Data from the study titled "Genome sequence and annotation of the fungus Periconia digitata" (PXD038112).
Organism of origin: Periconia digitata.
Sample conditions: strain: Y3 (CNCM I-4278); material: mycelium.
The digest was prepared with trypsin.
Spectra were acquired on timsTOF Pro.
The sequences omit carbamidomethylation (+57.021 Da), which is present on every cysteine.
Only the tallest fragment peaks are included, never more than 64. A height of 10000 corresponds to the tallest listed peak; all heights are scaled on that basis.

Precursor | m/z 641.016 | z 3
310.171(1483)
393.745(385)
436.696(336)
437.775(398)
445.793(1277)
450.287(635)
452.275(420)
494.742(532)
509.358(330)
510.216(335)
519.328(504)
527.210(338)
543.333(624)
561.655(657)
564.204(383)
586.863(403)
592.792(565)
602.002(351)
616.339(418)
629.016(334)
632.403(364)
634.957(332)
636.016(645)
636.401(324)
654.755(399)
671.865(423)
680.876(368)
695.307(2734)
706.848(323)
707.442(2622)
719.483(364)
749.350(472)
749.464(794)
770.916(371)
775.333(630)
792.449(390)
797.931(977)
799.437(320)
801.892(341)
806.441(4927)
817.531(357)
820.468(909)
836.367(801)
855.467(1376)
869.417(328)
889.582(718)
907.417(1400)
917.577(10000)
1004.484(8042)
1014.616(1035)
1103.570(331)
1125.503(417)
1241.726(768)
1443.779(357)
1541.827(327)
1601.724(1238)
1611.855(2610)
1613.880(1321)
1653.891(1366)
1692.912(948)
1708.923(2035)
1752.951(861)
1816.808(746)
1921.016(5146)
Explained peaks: 917.577 = b9, 1004.484 = y10, 806.441 = b16++, 707.442 = b7, 1611.855 = b16, 1708.923 = b17, 310.171 = y3, 907.417 = y9, 1653.891 = y16, 1014.616 = b10, 797.931 = b16-NH3++, 1752.951 = y17, 836.367 = y8, 1241.726 = b13-H2O, 889.582 = a9, 450.287 = b9-H2O++, 543.333 = b11++, 749.350 = y7, 586.863 = b12++, 393.745 = b8-H2O++, 770.916 = y15++, 636.401 = internal PVIKPT, 706.848 = y14++
Peptide call: APVIKPTPLPASSTHNPPP (99%)
PTMs: none; Molecular formula: C88H141N23O25; Explained intensity: 60%; Bond coverage: 11 of 18; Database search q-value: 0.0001; From protein: ATP citrate synthase (PDIGIT_LOCUS505, A0A9W4XGA8); Position in protein: 225-243; Taxon: Periconia digitata; Measured neutral mass: 1920.026 Da; Specificity: one end was not made by the enzyme; Order taken from the database: A1-P2, P6-T7, P8-L9, S13-N16